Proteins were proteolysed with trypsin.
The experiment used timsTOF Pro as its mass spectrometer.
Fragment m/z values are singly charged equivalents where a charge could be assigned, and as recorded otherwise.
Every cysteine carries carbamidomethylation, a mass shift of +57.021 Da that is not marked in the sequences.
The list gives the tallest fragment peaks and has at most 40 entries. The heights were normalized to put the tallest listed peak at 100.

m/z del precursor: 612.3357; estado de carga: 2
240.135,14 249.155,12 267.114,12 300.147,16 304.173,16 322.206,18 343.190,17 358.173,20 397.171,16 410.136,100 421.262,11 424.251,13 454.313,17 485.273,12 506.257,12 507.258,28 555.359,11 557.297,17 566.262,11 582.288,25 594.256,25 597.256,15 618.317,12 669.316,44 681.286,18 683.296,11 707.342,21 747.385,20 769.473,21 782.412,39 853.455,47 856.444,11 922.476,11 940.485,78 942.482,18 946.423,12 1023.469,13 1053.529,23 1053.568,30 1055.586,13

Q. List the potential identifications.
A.
1. VAISAIYMDLK [99%]

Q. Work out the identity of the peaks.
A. 410.136 = YMD internal, 424.251 = b5-H2O, 506.257 = y4, 555.359 = b6, 669.316 = y5, 782.412 = y6, 853.455 = y7, 922.476 = y8-H2O, 940.485 = y8, 1053.568 = y9

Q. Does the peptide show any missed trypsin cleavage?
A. There are none.

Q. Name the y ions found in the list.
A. y4, y5, y6, y7, y8 and y9.

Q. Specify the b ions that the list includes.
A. b6.